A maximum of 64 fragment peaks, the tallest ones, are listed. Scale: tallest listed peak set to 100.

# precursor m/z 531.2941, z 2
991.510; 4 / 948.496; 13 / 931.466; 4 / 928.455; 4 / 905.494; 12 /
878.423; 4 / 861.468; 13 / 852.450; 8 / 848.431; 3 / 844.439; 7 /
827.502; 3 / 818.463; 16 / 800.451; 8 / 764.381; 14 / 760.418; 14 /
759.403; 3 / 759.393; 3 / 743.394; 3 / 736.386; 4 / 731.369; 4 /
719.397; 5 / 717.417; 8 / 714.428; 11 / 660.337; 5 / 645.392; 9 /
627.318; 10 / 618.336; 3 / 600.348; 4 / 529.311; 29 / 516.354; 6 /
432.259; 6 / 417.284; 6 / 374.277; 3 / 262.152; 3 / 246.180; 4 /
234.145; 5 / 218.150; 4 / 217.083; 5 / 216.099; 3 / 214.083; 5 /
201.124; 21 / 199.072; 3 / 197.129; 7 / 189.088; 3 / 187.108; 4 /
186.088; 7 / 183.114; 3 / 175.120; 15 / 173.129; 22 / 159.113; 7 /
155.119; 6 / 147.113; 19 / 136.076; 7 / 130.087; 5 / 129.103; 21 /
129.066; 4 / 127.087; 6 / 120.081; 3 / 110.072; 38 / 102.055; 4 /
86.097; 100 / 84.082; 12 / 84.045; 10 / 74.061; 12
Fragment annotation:
imm(T): 74.061
imm(E-H2O): 84.045
imm(K-NH3): 84.082
imm(L/I): 86.097
imm(E): 102.055
y1-H2O: 129.103
y1-NH3: 130.087
y1: 147.113
a2: 173.129
b2-H2O: 183.114
internal ST: 189.088
internal TD-H2O: 199.072
b2: 201.124
internal TD: 217.083
y2: 246.180
y3: 417.284
y4: 516.354
y5: 645.392
y6-NH3: 743.394
y6: 760.418
y7-NH3: 844.439
y7: 861.468
y8-NH3: 931.466
y8: 948.496
Candidate: LSTDEVK(carb)VK 90%
Intensity explained: 52%
Backbone bonds with an ion: 8 of 8
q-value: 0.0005
Measured neutral mass: 1060.574 Da
Stretches of unproven order: none

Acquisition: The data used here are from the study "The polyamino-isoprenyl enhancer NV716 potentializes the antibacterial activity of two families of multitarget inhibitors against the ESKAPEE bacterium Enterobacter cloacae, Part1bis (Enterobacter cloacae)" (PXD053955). The material is from Enterobacter cloacae. Sample details: strain: ATCC 23355; material: cell lysate; extract: streptavidin enrichment of click-labelled proteins. The protein sample was treated with trypsin for digestion. Run on Q Exactive Plus. Note that fragments of known charge are reported as if singly charged.